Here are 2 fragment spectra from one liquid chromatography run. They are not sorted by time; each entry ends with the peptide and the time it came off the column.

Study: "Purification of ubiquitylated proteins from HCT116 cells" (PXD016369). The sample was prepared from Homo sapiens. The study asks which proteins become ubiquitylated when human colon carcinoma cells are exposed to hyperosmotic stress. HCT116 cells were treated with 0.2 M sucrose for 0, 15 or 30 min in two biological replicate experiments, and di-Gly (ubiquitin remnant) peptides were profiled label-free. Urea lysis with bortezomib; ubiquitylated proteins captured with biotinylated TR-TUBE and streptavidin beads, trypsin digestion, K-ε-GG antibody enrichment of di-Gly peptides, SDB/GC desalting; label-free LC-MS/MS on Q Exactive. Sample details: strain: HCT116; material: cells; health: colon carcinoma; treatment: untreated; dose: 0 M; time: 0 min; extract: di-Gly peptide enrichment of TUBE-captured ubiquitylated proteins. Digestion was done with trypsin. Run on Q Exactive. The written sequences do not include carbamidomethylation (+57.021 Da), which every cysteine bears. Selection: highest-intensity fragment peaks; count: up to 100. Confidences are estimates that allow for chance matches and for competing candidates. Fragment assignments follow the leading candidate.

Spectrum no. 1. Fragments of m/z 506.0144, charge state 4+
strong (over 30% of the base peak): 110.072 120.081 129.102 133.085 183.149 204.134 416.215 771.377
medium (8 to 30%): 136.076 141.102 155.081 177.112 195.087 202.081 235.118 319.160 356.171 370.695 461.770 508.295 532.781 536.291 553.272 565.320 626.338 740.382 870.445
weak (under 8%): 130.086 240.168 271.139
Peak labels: 204.134 is y2 +GK | 319.160 is y3 +D | 416.215 is y4 +P | 553.272 is y5 +H | 771.377 is y7 +AF | 870.445 is y8 +V | 536.291 is b4 | 740.382 is b6 +FG | 370.695 is b6^2+ | 532.781 is b9^2+ +PIN | 129.102 is y1-18 | 130.086 is y1-17 | 508.295 is a4 | 155.081 is internal GP | 195.087 is internal GH | 202.081 is internal NS | 235.118 is internal HP | 356.171 is internal AFH | 110.072 is H immonium | 120.081 is F immonium
Best candidate: VK(+114.04)GHFGPINSVAFHPDGK, very strong, 99%
Elution time: 67.7 minutes

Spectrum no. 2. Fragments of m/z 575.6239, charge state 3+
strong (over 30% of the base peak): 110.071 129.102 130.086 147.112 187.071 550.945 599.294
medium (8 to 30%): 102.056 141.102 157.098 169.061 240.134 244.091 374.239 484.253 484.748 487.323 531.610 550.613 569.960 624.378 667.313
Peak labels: 147.112 is y1 +K | 374.239 is y3 +NL | 487.323 is y4 +I | 624.378 is y5 +H | 484.253 is y8^2+ +NND | 599.294 is y10^2+ +TE | 187.071 is b2 +EG | 129.102 is y1-18 | 130.086 is y1-17 | 169.061 is b2-18 | 667.313 is b11-18^2+ | 102.056 is a1 | 157.098 is internal GV | 244.091 is internal EN | 110.071 is H immonium
Best candidate: EGVK(+114.04)TENNDHINLK, very strong, 99%
Elution time: 49.2 minutes